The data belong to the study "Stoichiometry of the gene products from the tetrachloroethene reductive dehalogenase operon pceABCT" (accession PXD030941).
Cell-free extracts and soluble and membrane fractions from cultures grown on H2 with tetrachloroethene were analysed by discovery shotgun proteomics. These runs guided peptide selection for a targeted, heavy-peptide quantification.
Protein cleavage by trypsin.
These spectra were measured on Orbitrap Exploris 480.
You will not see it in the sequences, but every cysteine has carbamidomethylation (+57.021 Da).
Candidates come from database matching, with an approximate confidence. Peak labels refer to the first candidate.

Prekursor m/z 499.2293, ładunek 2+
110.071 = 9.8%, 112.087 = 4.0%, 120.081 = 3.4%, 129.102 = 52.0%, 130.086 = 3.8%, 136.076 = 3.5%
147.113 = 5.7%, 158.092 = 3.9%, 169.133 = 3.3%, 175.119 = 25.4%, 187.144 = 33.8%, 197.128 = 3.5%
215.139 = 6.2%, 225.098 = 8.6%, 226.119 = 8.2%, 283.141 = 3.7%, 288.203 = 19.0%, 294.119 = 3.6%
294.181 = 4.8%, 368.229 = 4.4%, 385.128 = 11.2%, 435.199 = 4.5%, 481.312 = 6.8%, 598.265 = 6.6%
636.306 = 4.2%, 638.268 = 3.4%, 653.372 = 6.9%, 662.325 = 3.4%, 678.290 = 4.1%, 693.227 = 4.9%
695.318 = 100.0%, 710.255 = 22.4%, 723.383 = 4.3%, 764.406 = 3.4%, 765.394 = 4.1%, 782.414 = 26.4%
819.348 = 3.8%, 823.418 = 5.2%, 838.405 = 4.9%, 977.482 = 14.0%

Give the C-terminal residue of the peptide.
Arginine, symbol R.

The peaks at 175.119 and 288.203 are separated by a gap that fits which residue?
It works out to 113.084, which fits leucine or isoleucine (L/I) (residue mass 113.084).

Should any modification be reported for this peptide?
None.

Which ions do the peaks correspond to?
y1 175.12 | y2 288.20 | y5 678.29 | b3 435.20 | b5 710.26 | y1-NH3 158.09 | b5-NH3 693.23 | imm. R-NH3 112.09 | imm. Y 136.08

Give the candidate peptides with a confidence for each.
1) RYDCDLR (95%)

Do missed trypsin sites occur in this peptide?
The sequence shows 1: after R1.

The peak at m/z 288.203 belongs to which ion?
That peak, m/z 288.203, is y2: the last 2 residues (LR), charge 1+.

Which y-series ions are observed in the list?
y1, y2 and y5.